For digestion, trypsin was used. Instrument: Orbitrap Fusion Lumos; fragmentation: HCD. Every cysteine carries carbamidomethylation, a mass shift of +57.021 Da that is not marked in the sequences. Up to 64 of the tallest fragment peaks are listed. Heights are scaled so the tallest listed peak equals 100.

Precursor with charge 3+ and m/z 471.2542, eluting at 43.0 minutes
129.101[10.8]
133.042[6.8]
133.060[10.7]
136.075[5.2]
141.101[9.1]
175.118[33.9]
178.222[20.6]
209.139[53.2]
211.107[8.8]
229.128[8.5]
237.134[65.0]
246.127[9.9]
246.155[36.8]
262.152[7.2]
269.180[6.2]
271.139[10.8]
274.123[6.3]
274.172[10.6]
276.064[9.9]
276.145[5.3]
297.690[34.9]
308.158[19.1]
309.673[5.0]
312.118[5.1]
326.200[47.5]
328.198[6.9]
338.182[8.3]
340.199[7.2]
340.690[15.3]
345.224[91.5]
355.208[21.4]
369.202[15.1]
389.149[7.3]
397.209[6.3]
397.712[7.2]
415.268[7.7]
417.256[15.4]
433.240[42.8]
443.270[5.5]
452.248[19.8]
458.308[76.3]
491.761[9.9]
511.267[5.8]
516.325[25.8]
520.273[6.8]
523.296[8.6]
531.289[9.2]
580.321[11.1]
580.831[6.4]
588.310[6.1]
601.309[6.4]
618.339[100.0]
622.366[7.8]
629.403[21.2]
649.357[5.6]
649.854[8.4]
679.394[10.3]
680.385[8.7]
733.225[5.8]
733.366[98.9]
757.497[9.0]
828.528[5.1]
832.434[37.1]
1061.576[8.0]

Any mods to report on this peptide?
Yep: a diglycine remnant of ubiquitin on K4.

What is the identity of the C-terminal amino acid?
R, arginine.

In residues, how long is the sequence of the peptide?
11 amino acid residues.

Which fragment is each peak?
175.118 = y1 +R, 246.155 = y2 +A, 345.224 = y3 +V, 458.308 = y4 +L, 618.339 = y5 +C, 309.673 = y5(2+), 733.366 = y6 +D, 832.434 = y7 +V, 588.310 = y9(2+) +TK[GG], 237.134 = b2 +HV, 338.182 = b3 +T, 580.321 = b4 +K[GG], 679.394 = b5 +V, 340.199 = b5(2+), 397.712 = b6(2+) +D, 229.128 = y2-NH3, 328.198 = y3-NH3, 601.309 = y5-NH3, 209.139 = a2, 246.127 = int(CL-CO), 274.123 = int(CL), 276.064 = int(DC), 389.149 = int(DCL), 133.042 = C(cam) immonium

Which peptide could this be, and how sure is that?
HVTK[GG]VDCLVAR [high]

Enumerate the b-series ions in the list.
b2, b3, b4, b5 and b6.

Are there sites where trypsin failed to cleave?
Missed sites: 0.

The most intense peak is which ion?
It is y5 at m/z 618.339: the last 5 residues (CLVAR), charge 1+.